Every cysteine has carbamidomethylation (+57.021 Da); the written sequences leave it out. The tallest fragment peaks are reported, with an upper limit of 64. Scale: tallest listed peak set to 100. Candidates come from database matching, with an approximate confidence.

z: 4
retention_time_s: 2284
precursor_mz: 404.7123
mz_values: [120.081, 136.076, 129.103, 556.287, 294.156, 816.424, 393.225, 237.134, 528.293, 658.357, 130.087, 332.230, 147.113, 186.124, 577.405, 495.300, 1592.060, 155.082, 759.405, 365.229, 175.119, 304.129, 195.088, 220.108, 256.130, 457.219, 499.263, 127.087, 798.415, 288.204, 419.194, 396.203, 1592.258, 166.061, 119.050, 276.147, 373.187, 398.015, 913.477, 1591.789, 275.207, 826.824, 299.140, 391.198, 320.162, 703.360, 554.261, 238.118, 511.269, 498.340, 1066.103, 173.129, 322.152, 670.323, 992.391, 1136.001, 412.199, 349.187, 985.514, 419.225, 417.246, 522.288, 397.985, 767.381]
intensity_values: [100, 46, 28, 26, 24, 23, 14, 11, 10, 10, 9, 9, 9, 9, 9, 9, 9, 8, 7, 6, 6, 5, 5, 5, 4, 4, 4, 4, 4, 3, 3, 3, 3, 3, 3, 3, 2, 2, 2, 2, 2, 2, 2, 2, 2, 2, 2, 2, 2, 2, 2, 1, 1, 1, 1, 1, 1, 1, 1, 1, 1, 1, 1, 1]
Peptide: VHGVYFPGTYYGKK (confident)
Chemical formula: C79H110N18O19 | Calculated monoisotopic mass: 1614.8195 Da | Explained intensity: 80% | Backbone bonds with an ion: 11 of 13 | From protein: ATP synthase f chain, mitochondrial-related (G4LVE7) | Organism: Schistosoma mansoni | Neutral mass: 1614.820 Da | Residues the ladder does not order: V1-H2
Annotated peaks: 147.113 y1, 275.207 y2, 332.230 y3, 658.357 y5, 759.405 y6, 816.424 y7, 913.477 y8, 237.134 b2, 294.156 b3, 393.225 b4, 556.287 b5, 703.360 b6, 129.103 y1-H2O, 130.087 y1-NH3, 798.415 y7-H2O, 276.147 b3-H2O, 365.229 a4, 528.293 a5, 127.087 internal PG-CO, 155.082 internal PG, 186.124 internal GK, 195.088 internal HG, 238.118 internal PGT-H2O, 256.130 internal PGT, 320.162 internal GVY, 349.187 internal YGK, 419.194 internal PGTY, 457.219 internal HGVY, 120.081 imm F, 136.076 imm Y

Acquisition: Sample: Schistosoma mansoni. Sample details: material: esophageal fragment; time: adult, 45 days after mouse infection. Digested with trypsin.